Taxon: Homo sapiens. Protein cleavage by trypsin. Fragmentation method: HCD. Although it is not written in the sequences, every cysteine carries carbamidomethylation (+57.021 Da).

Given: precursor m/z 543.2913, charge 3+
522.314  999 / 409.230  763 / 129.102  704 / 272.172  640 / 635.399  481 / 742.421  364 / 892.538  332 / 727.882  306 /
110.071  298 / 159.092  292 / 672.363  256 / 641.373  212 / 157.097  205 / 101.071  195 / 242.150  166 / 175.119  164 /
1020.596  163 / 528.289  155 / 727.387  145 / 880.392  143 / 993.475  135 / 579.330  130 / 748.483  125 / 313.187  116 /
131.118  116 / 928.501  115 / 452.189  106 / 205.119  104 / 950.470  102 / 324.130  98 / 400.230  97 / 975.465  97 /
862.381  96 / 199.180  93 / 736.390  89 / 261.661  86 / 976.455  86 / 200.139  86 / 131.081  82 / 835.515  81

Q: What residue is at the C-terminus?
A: That is arginine (R).

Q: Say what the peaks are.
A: {"Q immonium": 101.071, "H immonium": 110.071, "a1": 129.102, "b1": 157.097, "y1": 175.119, "y3^2": 205.119, "y4^2": 261.661, "y2": 272.172, "int. GEH": 324.130, "y3": 409.230, "int. QGEH": 452.189, "y4": 522.314, "y10^2": 579.330, "y5": 635.399, "y12^2": 672.363, "b13^2": 727.387, "y13-NH3^2": 727.882, "y13^2": 736.390, "y6": 748.483, "y7": 835.515, "b8-H2O": 862.381, "b8": 880.392, "y8": 892.538, "b9-H2O": 975.465, "b9-NH3": 976.455, "b9": 993.475, "y9": 1020.596}

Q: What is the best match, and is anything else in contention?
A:
1) (carb)-LQGEHQGSLIIHPR	99%